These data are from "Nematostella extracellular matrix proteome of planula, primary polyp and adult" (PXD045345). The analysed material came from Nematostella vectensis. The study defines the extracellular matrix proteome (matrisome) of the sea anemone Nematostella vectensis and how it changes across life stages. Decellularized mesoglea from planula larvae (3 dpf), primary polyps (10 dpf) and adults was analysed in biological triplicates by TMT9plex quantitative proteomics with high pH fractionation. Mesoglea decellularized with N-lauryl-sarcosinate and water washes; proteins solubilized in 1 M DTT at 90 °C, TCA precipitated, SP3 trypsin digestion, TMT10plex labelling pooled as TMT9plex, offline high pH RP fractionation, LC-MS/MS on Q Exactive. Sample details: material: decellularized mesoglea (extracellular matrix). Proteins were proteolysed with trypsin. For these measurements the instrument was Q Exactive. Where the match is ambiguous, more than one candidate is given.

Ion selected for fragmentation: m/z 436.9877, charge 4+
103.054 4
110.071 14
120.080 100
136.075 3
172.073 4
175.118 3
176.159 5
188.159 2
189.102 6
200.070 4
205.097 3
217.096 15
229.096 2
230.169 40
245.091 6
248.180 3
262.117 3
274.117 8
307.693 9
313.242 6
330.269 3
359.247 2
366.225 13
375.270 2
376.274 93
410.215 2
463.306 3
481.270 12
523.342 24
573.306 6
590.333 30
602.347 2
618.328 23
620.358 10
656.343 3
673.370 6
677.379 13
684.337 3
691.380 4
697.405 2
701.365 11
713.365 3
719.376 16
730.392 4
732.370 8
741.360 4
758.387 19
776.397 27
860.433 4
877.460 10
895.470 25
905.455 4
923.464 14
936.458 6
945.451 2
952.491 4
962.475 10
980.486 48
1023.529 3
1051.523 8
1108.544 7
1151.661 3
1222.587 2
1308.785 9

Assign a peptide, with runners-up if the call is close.
(tmt)-HNHTGFGAGNFK(tmt)
Probability correct: 0.99

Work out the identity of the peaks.
imm H at 110.071, imm F at 120.080, int(GN) at 172.073, int(GF) at 205.097, intact tag at 230.169, int(NF) at 262.117, y1-NH3 at 359.247, y1 at 376.274, b2 at 481.270, y2 at 523.342, a3 at 590.333, b3 at 618.328, y3-NH3 at 620.358, y4-NH3 at 677.379, a4 at 691.380, b4-H2O at 701.365, b4 at 719.376, b5-H2O at 758.387, b5 at 776.397, a6 at 895.470, b6-H2O at 905.455, b6 at 923.464, a7 at 952.491, b7-H2O at 962.475, b7 at 980.486, a8 at 1023.529, b8 at 1051.523, b9 at 1108.544, b10 at 1222.587

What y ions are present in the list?
y1 and y2.